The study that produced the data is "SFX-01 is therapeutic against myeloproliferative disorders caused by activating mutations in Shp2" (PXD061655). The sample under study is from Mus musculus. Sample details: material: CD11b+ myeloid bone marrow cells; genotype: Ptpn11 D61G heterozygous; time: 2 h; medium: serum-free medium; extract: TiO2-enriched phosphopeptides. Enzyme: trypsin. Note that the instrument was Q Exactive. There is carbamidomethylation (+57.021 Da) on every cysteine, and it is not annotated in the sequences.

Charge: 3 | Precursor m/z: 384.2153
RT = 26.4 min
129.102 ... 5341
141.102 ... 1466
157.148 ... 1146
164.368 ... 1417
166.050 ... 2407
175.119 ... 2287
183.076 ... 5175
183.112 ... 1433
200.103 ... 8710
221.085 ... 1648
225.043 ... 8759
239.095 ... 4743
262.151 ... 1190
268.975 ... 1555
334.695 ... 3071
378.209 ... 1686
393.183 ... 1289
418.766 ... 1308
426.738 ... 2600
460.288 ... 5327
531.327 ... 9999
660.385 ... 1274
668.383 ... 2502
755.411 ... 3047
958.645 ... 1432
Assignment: AQVPSHAVVSR [secure, 99%]
Formula: C49H83N17O15
Theoretical neutral mass: 1149.6255 Da
Mass error: -1.2 ppm
Explained intensity: 56%
Bonds covered: 8 of 10
Source protein: Lactotransferrin (Ltf, P08071)
Protein's organism: Mus musculus
Precursor neutral mass: 1149.624 Da
Ion assignments: 175.119 = y1, 183.076 = b2-NH3, 200.103 = b2, 262.151 = y2, 334.695 = y6(2+), 378.209 = y7(2+), 426.738 = y8(2+), 460.288 = y4, 531.327 = y5, 668.383 = y6, 755.411 = y7